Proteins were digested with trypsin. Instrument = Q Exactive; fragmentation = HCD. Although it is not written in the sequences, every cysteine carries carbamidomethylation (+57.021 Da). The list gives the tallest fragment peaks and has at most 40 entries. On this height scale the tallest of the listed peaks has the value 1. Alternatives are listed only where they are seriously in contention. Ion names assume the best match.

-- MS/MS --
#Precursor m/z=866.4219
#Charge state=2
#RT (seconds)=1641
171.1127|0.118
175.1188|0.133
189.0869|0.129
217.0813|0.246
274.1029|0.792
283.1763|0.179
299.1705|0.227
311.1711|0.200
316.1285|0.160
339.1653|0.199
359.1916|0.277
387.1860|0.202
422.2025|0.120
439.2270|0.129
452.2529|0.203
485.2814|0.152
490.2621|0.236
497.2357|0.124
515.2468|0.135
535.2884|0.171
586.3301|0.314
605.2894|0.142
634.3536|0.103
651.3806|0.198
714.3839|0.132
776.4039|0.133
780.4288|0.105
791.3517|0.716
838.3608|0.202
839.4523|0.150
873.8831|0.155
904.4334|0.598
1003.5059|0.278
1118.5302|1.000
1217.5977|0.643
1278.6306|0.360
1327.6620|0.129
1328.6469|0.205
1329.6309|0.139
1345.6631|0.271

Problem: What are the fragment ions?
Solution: y10 = 1118.53; b3 = 274.10; y7 = 791.35; y11 = 1217.60; y8 = 904.43; y9 = 1003.51; a4 = 359.19; y12 = 1345.66; b2 = 217.08; y4 = 490.26; int GLQ = 299.17; y12-NH3 = 1328.65; b4 = 387.19; y5 = 605.29; b5 = 515.25; y12-H2O = 1327.66; a2 = 189.09; b5-H2O = 497.24; int GL = 171.11

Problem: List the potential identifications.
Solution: SEGLQVDVLGEDTQNK
Assignment confidence: very high

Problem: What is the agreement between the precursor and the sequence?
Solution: The theoretical m/z is 866.4234, which gives an error of -1.7 ppm.

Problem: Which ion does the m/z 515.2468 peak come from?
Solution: The peak at m/z 515.2468 is the ion b5, which here means the first 5 residues (SEGLQ), charge 1+.

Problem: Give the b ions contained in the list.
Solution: b2, b3, b4 and b5.

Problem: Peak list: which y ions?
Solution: y4, y5, y7, y8, y9, y10, y11 and y12.